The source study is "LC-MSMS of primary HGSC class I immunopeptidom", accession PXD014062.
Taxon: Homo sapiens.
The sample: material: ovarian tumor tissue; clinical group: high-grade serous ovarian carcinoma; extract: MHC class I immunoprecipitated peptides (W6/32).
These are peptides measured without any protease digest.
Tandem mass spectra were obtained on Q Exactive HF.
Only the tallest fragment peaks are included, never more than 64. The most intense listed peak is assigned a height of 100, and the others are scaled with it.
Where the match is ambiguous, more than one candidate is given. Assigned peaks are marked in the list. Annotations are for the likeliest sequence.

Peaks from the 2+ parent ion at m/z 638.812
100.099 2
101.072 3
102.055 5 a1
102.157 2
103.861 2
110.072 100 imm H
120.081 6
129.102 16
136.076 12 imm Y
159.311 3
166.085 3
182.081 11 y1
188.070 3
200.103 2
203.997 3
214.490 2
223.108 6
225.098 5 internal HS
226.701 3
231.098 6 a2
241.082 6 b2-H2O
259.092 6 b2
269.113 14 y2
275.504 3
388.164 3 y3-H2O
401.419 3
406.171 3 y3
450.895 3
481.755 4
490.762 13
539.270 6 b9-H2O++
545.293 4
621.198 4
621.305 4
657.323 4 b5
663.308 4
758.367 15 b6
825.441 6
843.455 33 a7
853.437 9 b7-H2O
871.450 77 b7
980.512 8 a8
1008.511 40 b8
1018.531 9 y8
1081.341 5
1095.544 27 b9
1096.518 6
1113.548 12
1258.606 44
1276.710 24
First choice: EELERTIHSY - 99%
Modified residues: none | Chemical formula: C55H85N15O20 | Calculated mass: 1275.6095 Da | Share of listed intensity explained: 67% | Backbone bonds with an ion: 6 of 9 | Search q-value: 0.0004 | Protein: Melanoma inhibitory activity protein 2 (MIA2, Q96PC5) | Position in protein: 1048-1057 | Protein's organism: Homo sapiens | Measured neutral mass: 1275.609 Da | Order taken from the database: L3-R5